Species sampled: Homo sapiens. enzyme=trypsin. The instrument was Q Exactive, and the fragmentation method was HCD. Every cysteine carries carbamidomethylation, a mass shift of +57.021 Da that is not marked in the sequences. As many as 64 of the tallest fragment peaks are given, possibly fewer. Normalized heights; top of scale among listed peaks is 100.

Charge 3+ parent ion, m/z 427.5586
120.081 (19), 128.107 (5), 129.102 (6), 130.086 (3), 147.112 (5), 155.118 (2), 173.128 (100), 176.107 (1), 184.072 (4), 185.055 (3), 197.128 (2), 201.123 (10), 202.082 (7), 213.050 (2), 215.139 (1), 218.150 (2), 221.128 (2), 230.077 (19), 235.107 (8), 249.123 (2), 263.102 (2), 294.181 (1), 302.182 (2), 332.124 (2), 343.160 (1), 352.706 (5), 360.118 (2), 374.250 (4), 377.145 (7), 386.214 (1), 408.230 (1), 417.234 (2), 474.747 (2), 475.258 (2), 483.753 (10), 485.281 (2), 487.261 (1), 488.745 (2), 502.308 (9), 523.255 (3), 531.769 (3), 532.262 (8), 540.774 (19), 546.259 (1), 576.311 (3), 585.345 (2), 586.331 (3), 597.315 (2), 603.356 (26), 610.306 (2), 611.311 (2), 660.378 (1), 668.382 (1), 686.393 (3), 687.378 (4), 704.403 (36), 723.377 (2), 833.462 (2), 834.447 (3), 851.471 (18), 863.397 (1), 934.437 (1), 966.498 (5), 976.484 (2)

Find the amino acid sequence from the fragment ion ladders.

Precursor m/z = 427.5586, charge = 3+, neutral mass = 1279.654 Da.

From a start of water plus a proton (19.018), the y ions read from the C-terminal end:
y1 147.112: +128.094 = K
y2 218.150: +71.038 = A
y3 374.250: +156.100 = R
y4 502.308: +128.058 = Q
y5 603.356: +101.048 = T
y6 704.403: +101.047 = T
y7 851.471: +147.068 = F
y8 966.498: +115.027 = D
What remains between the final y ion and the whole peptide (MH+)? 314.16 = possibly K + W (order not shown)

From these steps alone: <314.16>DFTTQRAK.

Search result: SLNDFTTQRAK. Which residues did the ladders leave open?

SLN weighs 314.159, for the gap of 314.16.
Its calculated mass is 1279.652 Da, and the precursor gives 1279.654.

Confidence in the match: 0.99
Fragment matches: y1 = 147.112, y2 = 218.150, y3 = 374.250, y4 = 502.308, y5 = 603.356, y5^2+ = 302.182, y6 = 704.403, y6^2+ = 352.706, y7 = 851.471, y8 = 966.498, y8^2+ = 483.753, y9^2+ = 540.774, y10^2+ = 597.315, b2 = 201.123, b9^2+ = 532.262, y1-H2O = 129.102, y1-NH3 = 130.086, y4-NH3 = 485.281, y5-H2O = 585.345, y5-NH3 = 586.331, y6-H2O = 686.393, y6-NH3 = 687.378, y7-H2O = 833.462, y7-NH3 = 834.447, y7-H2O^2+ = 417.234, y8-H2O^2+ = 474.747, y9-H2O^2+ = 531.769, b9-H2O^2+ = 523.255, a2 = 173.128, ND-CO internal = 202.082, FT-CO internal = 221.128, ND internal = 230.077, DF-CO internal = 235.107, FT internal = 249.123, DF internal = 263.102, LND internal = 343.160, NDF internal = 377.145, TQR internal = 386.214, TTQR internal = 487.261, imm. F = 120.081